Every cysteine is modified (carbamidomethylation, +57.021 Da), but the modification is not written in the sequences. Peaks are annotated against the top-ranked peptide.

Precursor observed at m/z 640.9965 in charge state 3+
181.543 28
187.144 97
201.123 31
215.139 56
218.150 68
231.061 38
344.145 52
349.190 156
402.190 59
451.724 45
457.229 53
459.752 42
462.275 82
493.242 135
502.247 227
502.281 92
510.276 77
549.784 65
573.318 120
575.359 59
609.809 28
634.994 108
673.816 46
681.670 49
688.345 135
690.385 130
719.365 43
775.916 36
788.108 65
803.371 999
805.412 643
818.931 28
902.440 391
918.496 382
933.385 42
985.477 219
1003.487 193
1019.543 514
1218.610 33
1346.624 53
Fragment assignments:
  218.150 y2
  349.190 y3
  462.275 y4
  575.359 y5
  690.385 y6
  805.412 y7
  918.496 y8
  459.752 y8^2
  1019.543 y9
  510.276 y9^2
  502.281 b4
  573.318 b5
  688.345 b6
  803.371 b7
  402.190 b7^2
  902.440 b8
  451.724 b8^2
  1003.487 b9
  502.247 b9^2
  1346.624 b12
  673.816 b12^2
  201.123 y2-NH3
  985.477 b9-H2O
  493.242 b9-H2O^2
  549.784 b10-H2O^2
  634.994 precursor-H2O^3
  187.144 internal TL-CO
  215.139 internal TL
  231.061 internal DD
  344.145 internal LDD
  457.229 internal LDDL
Candidates, best first:
1. RMTLADDVTLDDLIMAK [firm]
Modified residues: none | Mass error: -1.0 ppm | Intensity explained: 94% | Cleavages seen: 12 of 16 | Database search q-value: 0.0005 | Source protein: 26S proteasome regulatory subunit 4 (PSMC1, P62191) | Location: 371-387 | Species: Homo sapiens | Precursor neutral mass: 1919.968 Da | Order not shown by the fragments: R1-L4, A16-K17

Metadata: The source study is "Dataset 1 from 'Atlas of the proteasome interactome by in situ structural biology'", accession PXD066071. The sample comes from Homo sapiens. Peptides were generated by digestion with trypsin. Instrument for these spectra: Orbitrap Eclipse.